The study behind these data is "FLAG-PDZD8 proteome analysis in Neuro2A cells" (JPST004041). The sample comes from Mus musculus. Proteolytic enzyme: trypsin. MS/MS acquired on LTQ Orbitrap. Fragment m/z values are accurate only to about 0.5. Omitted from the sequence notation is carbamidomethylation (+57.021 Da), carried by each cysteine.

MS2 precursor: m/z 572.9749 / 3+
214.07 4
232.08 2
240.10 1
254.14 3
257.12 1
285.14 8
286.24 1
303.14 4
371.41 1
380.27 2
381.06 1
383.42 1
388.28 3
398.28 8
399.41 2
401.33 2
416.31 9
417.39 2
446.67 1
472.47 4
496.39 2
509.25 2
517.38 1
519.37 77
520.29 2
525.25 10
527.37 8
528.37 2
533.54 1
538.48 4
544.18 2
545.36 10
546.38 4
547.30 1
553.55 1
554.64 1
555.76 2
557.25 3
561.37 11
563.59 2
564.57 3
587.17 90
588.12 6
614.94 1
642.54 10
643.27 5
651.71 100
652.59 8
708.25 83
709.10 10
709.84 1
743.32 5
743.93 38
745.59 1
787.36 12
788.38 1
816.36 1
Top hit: SGSALEPSVESVKTGIR [99%]
Mods: none; Formula: C72H125N21O27; Calculated monoisotopic mass: 1715.9054 Da; Precursor error: -1.5 ppm; Explained intensity: 63%; Bonds covered: 5 of 16; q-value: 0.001; Precursor neutral mass: 1715.903 Da
Peak assignments:
mz,ion
587.17,y11++
651.71,y12++
708.25,y13++
787.36,y15++
525.25,y15+++
232.08,b3+
303.14,b4+
416.31,b5+
545.36,b6+
214.07,b3-H2O+
285.14,b4-H2O+
398.28,b5-H2O+
527.37,b6-H2O+
642.54,b7+ or y12-H2O++
399.41,b5-H2O+ isotope
417.39,b5+ isotope
528.37,b6-H2O+ isotope
546.38,b6+ isotope